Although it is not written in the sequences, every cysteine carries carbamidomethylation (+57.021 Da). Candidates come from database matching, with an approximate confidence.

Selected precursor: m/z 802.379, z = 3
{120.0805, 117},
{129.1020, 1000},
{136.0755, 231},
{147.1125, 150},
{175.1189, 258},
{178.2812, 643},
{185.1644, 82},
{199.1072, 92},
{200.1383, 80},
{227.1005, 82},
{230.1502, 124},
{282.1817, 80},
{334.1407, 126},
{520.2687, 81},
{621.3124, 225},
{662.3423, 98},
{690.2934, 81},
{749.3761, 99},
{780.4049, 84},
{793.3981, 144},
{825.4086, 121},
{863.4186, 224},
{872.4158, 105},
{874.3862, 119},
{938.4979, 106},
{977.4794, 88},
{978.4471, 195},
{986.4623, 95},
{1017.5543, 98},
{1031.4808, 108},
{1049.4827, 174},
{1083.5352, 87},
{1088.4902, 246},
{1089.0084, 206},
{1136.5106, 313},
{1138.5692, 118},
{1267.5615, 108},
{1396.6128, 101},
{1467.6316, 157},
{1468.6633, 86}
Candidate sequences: {"TKGFEVYLAEMSADNQTCGKR": "99%"}
Modified residues: only the fixed ones | Molecular formula: C101H161N29O35S2 | Explained intensity: 52% | Backbone bonds with an ion: 15 of 20 | Taxon: Mus musculus | Neutral mass: 2404.115 Da
Peak assignments:
{120.0805, 117} [immonium F],
{129.1020, 1000} [?],
{136.0755, 231} [immonium Y],
{147.1125, 150} [?],
{175.1189, 258} [y1],
{178.2812, 643} [?],
{185.1644, 82} [?],
{199.1072, 92} [?],
{200.1383, 80} [?],
{227.1005, 82} [?],
{230.1502, 124} [b2],
{282.1817, 80} [?],
{334.1407, 126} [internal GFE],
{520.2687, 81} [y4],
{621.3124, 225} [y5],
{662.3423, 98} [b6],
{690.2934, 81} [y12-17(2+)],
{749.3761, 99} [y6],
{780.4049, 84} [?],
{793.3981, 144} [?],
{825.4086, 121} [b7],
{863.4186, 224} [y7],
{872.4158, 105} [?],
{874.3862, 119} [?],
{938.4979, 106} [b8],
{977.4794, 88} [?],
{978.4471, 195} [y8],
{986.4623, 95} [y17(2+)],
{1017.5543, 98} [?],
{1031.4808, 108} [y9-18],
{1049.4827, 174} [y9],
{1083.5352, 87} [?],
{1088.4902, 246} [y19(2+)],
{1089.0084, 206} [?],
{1136.5106, 313} [y10],
{1138.5692, 118} [b10],
{1267.5615, 108} [y11],
{1396.6128, 101} [y12],
{1467.6316, 157} [y13],
{1468.6633, 86} [?]

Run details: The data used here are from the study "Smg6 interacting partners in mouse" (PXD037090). The sample under study is from Mus musculus. Recorded for this sample: material: chromatoid body from testis; genotype: Smg6 germ-cell conditional knockout (Ngn3-Cre); extract: DDX4 immunoprecipitation (chromatoid body isolation). Digestion protease: trypsin. Fragment spectra were generated by HCD and measured on LTQ Orbitrap Elite.